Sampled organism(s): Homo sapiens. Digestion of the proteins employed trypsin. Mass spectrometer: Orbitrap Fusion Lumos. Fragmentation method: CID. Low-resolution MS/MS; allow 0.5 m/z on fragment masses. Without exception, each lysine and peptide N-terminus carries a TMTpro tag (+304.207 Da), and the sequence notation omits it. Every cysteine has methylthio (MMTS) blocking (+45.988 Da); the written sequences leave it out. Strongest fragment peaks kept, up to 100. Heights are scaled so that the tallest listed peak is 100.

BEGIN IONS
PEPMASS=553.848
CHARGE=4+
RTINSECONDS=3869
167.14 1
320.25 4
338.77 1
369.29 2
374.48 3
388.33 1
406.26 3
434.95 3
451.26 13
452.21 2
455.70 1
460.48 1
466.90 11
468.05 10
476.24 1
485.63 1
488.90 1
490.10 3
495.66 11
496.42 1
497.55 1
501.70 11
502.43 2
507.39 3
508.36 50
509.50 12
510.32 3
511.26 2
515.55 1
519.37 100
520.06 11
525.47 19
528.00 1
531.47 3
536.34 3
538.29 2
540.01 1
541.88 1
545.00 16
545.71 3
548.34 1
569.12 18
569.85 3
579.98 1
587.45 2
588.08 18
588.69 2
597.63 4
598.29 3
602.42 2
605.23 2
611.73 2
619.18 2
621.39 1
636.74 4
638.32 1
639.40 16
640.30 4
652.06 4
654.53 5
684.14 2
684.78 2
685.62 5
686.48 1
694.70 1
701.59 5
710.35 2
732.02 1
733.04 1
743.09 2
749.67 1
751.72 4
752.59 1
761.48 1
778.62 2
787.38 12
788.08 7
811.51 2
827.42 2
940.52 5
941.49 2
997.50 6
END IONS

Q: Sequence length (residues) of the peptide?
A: 13 residues in total.

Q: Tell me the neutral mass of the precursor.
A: Result 2211.363 Da; calc: (m/z − 1.00728) × 4.

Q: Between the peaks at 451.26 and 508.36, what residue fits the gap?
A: The difference is 57.10, which corresponds to glycine (G), residue mass 57.02.

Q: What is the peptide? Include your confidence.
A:
1) KPIAGQVVTAMGK (0.99)

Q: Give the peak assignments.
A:
| m/z | ion |
|---|---|
| 320.25 | y3^2 |
| 406.26 | y5^2 |
| 451.26 | y1 |
| 452.21 | y1 13C |
| 508.36 | y2 |
| 509.50 | y2 13C |
| 569.12 | y8^2 |
| 639.40 | y3 |
| 640.30 | y3 13C |
| 652.06 | b7^2 |
| 701.59 | b8^2 |
| 787.38 | b10^2 |

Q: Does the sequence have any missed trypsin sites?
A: No missed cleavages.

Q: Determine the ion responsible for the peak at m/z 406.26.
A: m/z 406.26 is due to y5^2, that is, the last 5 residues (TAMGK), charge 2+.

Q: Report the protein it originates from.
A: Paxillin (PXN, P49023), residues 363 to 375.

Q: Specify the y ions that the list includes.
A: y1, y2, y3, y5 and y8.